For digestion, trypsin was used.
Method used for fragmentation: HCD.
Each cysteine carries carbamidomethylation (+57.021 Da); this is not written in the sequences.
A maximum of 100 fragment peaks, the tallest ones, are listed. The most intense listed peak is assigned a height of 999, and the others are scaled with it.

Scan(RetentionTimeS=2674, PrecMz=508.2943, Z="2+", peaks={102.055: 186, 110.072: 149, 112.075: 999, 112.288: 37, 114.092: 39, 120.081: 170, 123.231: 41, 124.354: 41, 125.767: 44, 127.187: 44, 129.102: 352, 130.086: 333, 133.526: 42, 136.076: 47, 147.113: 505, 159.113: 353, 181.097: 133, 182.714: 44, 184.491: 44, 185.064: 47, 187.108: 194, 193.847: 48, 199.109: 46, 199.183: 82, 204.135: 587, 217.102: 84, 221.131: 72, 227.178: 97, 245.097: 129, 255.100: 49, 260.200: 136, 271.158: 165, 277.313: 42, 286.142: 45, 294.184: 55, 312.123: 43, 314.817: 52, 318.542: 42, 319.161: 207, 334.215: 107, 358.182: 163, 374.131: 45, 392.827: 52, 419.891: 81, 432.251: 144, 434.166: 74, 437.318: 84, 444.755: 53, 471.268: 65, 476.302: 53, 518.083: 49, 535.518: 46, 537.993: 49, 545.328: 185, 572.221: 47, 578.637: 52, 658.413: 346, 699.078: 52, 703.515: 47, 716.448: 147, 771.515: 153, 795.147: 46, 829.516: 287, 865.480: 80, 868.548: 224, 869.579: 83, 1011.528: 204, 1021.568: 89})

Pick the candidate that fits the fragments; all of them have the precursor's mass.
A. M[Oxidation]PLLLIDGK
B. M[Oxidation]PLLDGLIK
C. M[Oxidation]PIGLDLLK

Option: A; peptide: M[Oxidation]PLLLIDGK. Match counts for b and y ions: 10 for A, 8 for B and 6 for C.

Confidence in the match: very high
Identified fragments: 129.10 y1-H2O+, 130.09 y1-NH3+, 147.11 y1+, 181.10 b2-CH4SO+, 187.11 y2-NH3+, 204.14 y2+, 217.10 a2+, 245.10 b2+, 286.14 internal-IDG, 319.16 y3+, 358.18 b3+, 432.25 y4+, 471.27 b4+, 545.33 y5+, 658.41 y6+, 868.55 y8+